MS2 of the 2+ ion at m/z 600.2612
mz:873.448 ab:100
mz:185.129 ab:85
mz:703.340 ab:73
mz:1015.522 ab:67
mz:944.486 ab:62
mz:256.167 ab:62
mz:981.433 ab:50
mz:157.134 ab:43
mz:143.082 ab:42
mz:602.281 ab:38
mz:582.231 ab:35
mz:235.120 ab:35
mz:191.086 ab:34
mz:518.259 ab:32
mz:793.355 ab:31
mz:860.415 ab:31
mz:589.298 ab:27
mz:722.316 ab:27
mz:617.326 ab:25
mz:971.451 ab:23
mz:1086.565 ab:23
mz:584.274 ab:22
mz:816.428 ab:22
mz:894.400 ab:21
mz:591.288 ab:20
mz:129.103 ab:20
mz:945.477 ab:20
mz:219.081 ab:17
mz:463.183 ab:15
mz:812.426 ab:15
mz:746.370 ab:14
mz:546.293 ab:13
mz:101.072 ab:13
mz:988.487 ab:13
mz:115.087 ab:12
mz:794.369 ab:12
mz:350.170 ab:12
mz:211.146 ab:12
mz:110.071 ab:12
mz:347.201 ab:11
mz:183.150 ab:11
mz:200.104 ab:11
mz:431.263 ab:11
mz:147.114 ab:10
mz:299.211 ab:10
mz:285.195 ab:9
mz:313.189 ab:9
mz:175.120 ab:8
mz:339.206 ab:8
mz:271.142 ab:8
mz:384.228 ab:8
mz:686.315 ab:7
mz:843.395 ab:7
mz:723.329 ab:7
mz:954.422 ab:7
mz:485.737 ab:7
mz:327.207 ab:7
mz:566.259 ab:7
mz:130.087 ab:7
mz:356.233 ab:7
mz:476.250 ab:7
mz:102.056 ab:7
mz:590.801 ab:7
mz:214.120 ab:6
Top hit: SMSTAMDETAR (strong)
Theoretical neutral mass: 1198.4958 Da; Explained intensity: 15%; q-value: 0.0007; Order taken from the database: S1-M2, M6-D7, T9-A10
Assignments: 102.056: E immonium, 175.120: y1, 191.086: a2, 219.081: b2, 347.201: y3, 476.250: y4, 722.316: y6, 793.355: y7, 894.400: y8, 981.433: y9
Probable second peptide in the scan: LAAAGLNAGNAEK (2+), giving 147.114: y1, 185.129: b2, 256.167: b3, 384.228: b5, 518.259: y5, 589.298: y6, 703.340: y7, 816.428: y8, 873.448: y9, 944.486: y10, 1015.522: y11, 1086.565: y12

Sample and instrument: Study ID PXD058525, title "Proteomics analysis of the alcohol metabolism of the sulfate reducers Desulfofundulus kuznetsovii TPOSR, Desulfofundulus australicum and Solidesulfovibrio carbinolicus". The sample: material: cells; genotype: wild type; treatment: electron donor: methanol; dose: 20 mM; medium: sulfate basal medium with cobalt and vitamin B12; time: mid-exponential phase. The digestion used trypsin. Recorded with HCD fragmentation (instrument: Orbitrap Exploris 480).